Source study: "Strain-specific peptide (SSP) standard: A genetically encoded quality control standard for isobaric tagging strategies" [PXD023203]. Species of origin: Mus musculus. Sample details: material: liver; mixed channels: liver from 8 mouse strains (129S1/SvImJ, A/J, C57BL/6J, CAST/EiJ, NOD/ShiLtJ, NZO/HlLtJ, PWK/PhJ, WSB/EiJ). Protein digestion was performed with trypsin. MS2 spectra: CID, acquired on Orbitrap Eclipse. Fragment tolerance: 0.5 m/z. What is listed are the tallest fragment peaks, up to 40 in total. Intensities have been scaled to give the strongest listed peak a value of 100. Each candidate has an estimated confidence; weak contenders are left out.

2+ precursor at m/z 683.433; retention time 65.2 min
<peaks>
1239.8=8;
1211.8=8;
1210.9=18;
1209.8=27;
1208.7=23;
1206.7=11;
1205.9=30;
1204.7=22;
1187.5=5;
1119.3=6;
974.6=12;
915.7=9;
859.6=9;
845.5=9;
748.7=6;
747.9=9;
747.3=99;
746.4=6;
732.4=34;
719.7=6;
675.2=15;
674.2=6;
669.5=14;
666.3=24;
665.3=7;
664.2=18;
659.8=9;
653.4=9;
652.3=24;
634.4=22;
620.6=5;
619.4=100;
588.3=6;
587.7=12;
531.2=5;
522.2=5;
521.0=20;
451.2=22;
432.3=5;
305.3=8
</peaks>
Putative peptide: (+304.21)-SELLPAK(+304.21) (prob. 0.95)
Modifications: a TMTpro tag on the N-terminus and a TMTpro tag on K7 | Share of listed intensity explained: 43% | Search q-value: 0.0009 | Neutral mass: 1364.851 Da
Labelled peaks:
- y_1, 451.2
- y_3, 619.4
- y_4, 732.4
- y_5, 845.5
- y_6, 974.6
- b_3, 634.4
- b_4, 747.3